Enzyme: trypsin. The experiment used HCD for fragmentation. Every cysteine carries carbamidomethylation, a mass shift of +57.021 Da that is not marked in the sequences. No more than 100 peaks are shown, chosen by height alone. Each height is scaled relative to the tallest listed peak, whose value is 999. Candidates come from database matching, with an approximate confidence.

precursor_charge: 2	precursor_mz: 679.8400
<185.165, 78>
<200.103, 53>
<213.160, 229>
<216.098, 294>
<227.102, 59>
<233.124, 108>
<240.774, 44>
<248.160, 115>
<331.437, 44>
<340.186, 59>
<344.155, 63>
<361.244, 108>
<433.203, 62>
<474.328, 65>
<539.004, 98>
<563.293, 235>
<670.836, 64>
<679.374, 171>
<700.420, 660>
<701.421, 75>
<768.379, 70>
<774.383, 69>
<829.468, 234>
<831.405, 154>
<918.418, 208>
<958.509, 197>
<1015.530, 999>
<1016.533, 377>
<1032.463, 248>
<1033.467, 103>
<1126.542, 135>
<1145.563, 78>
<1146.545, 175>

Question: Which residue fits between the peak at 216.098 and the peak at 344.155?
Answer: Delta = 128.057; match: glutamine (Q) (residue mass 128.059).

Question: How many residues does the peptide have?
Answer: 13 amino acid residues.

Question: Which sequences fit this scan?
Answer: SGAQGEEPELLTK (0.90)

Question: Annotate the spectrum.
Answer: 248.160 (y2); 361.244 (y3); 474.328 (y4); 700.420 (y6); 829.468 (y7); 958.509 (y8); 1015.530 (y9); 216.098 (b3); 344.155 (b4); 563.293 (y10-H2O^2+); 670.836 (precursor-H2O^2+); 200.103 (int AQ); 227.102 (int EP); 340.186 (int PEL); 701.421 (y6 M+1); 1016.533 (y9 M+1)

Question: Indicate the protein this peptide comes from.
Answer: G-protein coupled receptor 68 (GPR68, Q15743), residues 331 to 343.

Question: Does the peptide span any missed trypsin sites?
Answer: There are none.

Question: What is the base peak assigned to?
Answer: The peak at m/z 1015.530 belongs to y9, i.e. the last 9 residues (GEEPELLTK), charge 1+.